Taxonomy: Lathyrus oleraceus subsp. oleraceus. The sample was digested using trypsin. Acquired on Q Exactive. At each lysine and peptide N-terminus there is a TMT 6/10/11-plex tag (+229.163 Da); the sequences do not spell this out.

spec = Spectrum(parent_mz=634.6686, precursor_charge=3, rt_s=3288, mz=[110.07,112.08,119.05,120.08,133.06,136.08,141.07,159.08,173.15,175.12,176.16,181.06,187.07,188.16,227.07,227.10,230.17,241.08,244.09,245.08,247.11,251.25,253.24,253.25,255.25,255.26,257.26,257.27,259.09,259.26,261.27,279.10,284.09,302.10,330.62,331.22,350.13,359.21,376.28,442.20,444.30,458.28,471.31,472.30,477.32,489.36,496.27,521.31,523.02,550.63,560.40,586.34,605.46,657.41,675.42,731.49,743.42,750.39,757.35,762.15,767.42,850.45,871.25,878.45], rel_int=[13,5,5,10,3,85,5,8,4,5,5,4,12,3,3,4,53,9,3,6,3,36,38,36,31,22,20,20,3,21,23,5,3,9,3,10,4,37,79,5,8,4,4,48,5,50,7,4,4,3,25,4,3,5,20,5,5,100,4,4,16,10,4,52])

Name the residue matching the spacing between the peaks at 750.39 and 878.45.
The observed gap, 128.06, agrees with the residue mass of glutamine (Q), 128.06.

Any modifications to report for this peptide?
No.

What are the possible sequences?
EIYDQYGEDALK (confidence 95%)

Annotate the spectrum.
y1: 376.28
y2: 489.36
y3: 560.40
y4: 675.42
b1: 359.21
b2: 472.30
b4: 750.39
b5: 878.45
y4-18: 657.41
a1: 331.22
a2: 444.30
a5: 850.45
GE-28 internal: 159.08
GE internal: 187.07
ED-18 internal: 227.07
DQ internal: 244.09
ED internal: 245.08
YD internal: 279.10
GED-18 internal: 284.09
GED internal: 302.10
YGE internal: 350.13
Y immonium: 136.08
tag ion: 230.17

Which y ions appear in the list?
y1, y2, y3 and y4.

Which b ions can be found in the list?
b1, b2, b4 and b5.

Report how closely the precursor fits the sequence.
The error is +0.8 ppm relative to the theoretical m/z of 634.6681.

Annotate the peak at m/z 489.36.
The peak at m/z 489.36 comes from y2, that is, the last 2 residues (LK), charge 1+.